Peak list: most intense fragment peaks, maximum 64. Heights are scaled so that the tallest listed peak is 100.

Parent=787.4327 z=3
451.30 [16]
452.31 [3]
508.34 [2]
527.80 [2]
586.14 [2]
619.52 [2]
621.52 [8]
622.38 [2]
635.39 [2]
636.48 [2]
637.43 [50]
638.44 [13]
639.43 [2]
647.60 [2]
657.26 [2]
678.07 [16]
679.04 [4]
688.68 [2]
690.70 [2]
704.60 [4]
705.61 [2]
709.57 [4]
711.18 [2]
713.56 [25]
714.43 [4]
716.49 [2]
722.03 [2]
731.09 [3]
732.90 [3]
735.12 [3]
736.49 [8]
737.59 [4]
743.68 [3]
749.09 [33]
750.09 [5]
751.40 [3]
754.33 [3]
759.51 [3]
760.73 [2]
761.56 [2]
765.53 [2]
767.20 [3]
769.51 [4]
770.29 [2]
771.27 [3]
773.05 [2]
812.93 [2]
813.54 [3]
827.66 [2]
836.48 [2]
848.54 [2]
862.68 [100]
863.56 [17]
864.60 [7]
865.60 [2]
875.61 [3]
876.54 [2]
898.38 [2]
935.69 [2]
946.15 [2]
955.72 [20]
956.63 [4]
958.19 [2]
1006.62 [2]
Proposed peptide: (tmtpro)-EALMEEYAIAAQVWK(tmtpro) (0.99)
Modified residues: a TMTpro tag on the N-terminus and a TMTpro tag on K15; Calculated mass: 2359.2743 Da; Bond coverage: 7 of 14; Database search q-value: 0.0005; Source protein: AMP deaminase 3 (AMPD3, Q01432); Position in protein: 673-687; Taxon: Homo sapiens; Neutral mass: 2359.276 Da
Fragment ions:
451.30 [16] (y1)
452.31 [3] (y1 iso1)
508.34 [2] (unassigned)
527.80 [2] (unassigned)
586.14 [2] (unassigned)
619.52 [2] (unassigned)
621.52 [8] (b8++)
622.38 [2] (unassigned)
635.39 [2] (unassigned)
636.48 [2] (unassigned)
637.43 [50] (y2)
638.44 [13] (y2 iso1)
639.43 [2] (unassigned)
647.60 [2] (unassigned)
657.26 [2] (unassigned)
678.07 [16] (b9++)
679.04 [4] (unassigned)
688.68 [2] (unassigned)
690.70 [2] (unassigned)
704.60 [4] (unassigned)
705.61 [2] (unassigned)
709.57 [4] (unassigned)
711.18 [2] (unassigned)
713.56 [25] (b10++)
714.43 [4] (unassigned)
716.49 [2] (unassigned)
722.03 [2] (unassigned)
731.09 [3] (unassigned)
732.90 [3] (unassigned)
735.12 [3] (unassigned)
736.49 [8] (y3)
737.59 [4] (y3 iso1)
743.68 [3] (unassigned)
749.09 [33] (b11++)
750.09 [5] (unassigned)
751.40 [3] (unassigned)
754.33 [3] (unassigned)
759.51 [3] (unassigned)
760.73 [2] (unassigned)
761.56 [2] (unassigned)
765.53 [2] (unassigned)
767.20 [3] (unassigned)
769.51 [4] (unassigned)
770.29 [2] (unassigned)
771.27 [3] (unassigned)
773.05 [2] (unassigned)
812.93 [2] (b12++)
813.54 [3] (unassigned)
827.66 [2] (unassigned)
836.48 [2] (unassigned)
848.54 [2] (unassigned)
862.68 [100] (b13++)
863.56 [17] (unassigned)
864.60 [7] (unassigned)
865.60 [2] (unassigned)
875.61 [3] (unassigned)
876.54 [2] (unassigned)
898.38 [2] (unassigned)
935.69 [2] (y5)
946.15 [2] (unassigned)
955.72 [20] (b14++ or y14-NH3++)
956.63 [4] (unassigned)
958.19 [2] (unassigned)
1006.62 [2] (y6)

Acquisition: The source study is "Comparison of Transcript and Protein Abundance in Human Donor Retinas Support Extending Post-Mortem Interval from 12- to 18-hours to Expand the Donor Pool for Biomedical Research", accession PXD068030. The analysed material came from Homo sapiens. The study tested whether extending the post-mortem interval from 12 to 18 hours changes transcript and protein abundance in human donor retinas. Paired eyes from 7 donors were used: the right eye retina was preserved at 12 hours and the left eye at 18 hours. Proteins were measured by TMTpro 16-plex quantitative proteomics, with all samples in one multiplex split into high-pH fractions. Sample details: material: retina (macular punch inferior to fovea); mixed in multiplex: post-mortem interval 12 h and 18 h, 7 donors; fraction: high pH fraction 29% acetonitrile. Proteins were cut into peptides with trypsin. Spectra from Orbitrap Eclipse, fragmentation method CID. Fragment tolerance: 0.5 m/z.